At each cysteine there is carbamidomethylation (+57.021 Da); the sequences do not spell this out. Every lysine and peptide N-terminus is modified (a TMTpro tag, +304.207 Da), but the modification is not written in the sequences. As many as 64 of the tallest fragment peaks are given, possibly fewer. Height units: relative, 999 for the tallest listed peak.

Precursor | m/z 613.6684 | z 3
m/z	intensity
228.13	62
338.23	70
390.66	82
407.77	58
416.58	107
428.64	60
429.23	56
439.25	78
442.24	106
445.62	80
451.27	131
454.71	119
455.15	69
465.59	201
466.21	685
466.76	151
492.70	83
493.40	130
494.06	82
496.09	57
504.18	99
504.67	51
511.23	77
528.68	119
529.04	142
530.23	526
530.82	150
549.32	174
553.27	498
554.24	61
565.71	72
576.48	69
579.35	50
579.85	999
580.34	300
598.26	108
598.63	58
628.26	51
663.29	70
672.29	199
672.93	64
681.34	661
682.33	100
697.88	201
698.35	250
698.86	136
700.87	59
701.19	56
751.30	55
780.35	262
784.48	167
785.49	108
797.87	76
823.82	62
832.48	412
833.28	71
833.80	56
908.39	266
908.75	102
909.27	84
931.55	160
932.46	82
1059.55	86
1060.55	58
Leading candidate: MLPWVQVQGGTYR (prob. 99%)
Modifications: only the fixed ones
Error: +0.0 ppm
Bond coverage: 9 of 12
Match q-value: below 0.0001
Protein match: cAMP-binding proteins-catabolite gene activator and regulatory subunit of cAMP-dependent protein kinase (KY5_5379, A0A291QFU9)
Species: Streptomyces formicae
Residues whose order the peaks leave open: M1-L2, P3-W4, Y12-R13
Labelled peaks:
338.23  y2
390.66  y7++
439.25  y3
454.71  y8++
466.21  b5++
504.18  y9++
530.23  b6++
549.32  b2
553.27  y5
554.24  y5 M+1
579.85  b7++
672.29  b9++
681.34  y6
682.33  y6 M+1
700.87  b10++
780.35  y7
832.48  b4
833.28  b4 M+1
908.39  y8
931.55  b5
932.46  b5 M+1
1059.55  b6
1060.55  b6 M+1

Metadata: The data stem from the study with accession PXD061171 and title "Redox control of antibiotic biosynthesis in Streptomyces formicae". Derived from Streptomyces formicae. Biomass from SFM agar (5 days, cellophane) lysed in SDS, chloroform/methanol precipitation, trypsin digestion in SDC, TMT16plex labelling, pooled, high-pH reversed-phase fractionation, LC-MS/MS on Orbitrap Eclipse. Sample conditions: material: whole-cell biomass; medium: SFM agar; time: 5 days growth. The enzyme used for digestion was trypsin. Mass spectrometer: Orbitrap Eclipse. Fragmentation method: CID. Fragment m/z values are accurate only to about 0.5.